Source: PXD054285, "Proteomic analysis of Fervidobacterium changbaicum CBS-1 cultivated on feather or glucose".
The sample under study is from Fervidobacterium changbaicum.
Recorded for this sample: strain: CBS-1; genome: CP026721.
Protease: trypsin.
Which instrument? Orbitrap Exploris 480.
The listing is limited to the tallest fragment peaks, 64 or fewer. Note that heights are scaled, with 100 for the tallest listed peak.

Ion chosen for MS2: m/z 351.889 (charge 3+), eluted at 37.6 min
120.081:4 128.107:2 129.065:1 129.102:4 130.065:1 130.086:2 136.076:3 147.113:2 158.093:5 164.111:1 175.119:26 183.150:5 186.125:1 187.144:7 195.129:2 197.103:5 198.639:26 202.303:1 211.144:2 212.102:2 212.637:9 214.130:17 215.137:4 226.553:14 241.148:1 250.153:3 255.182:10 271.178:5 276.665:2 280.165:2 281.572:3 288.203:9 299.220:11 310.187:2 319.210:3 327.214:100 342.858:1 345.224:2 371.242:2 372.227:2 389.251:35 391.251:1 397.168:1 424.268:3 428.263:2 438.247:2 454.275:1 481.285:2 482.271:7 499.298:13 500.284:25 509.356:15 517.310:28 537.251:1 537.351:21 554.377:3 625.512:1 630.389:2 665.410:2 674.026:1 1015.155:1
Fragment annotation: y1 (175.119), y2 (288.203), y3 (389.251), y3^2 (195.129), y4 (517.310), y5 (630.389), b2 (214.130), b3 (327.214), b3^2 (164.111), b4 (424.268), b4^2 (212.637), b5 (537.351), b6 (665.410), y1-NH3 (158.093), y2-NH3 (271.178), y3-H2O (371.242), y3-NH3 (372.227), y3-H2O^2 (186.125), y4-H2O (499.298), y4-NH3 (500.284), y4-H2O^2 (250.153), b2-NH3 (197.103), b3-NH3 (310.187), a3 (299.220), a5 (509.356), internal-LP-CO (183.150), internal-LP (211.144)
Sequence: GRLPLQTLR - high
PTMs: none; Calculated monoisotopic mass: 1052.6455 Da; Backbone bonds with an ion: 7 of 8; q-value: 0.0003; Protein match: Small ribosomal subunit protein uS3 (rpsC, A0ABX5QRH3); Order not shown by the fragments: G1-R2